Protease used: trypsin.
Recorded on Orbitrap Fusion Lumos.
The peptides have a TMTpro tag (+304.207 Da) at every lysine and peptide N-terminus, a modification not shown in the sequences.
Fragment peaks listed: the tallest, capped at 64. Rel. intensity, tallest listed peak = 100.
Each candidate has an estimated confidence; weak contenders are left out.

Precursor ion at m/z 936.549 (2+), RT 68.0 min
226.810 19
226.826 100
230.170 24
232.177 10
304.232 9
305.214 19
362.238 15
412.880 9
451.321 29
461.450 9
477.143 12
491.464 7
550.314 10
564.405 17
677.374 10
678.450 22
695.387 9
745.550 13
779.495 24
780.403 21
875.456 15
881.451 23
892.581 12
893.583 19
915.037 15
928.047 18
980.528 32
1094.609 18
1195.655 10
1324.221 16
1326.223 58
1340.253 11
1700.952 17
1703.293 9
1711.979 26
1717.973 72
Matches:
1. GSTTETVLTNLK - almost certain, 99%
Chemical formula: C69[13C]14H144N16[15N]4O27
Theoretical neutral mass: 1871.0861 Da
Residues whose order the peaks leave open: S2-T3, T4-E5
Peaks accounted for:
- 305.214: intact tag
- 362.238: b1
- 451.321: y1
- 550.314: b3
- 564.405: y2
- 678.450: y3
- 779.495: y4
- 780.403: b5
- 881.451: b6
- 892.581: y5
- 928.047: parent-NH3++
- 980.528: b7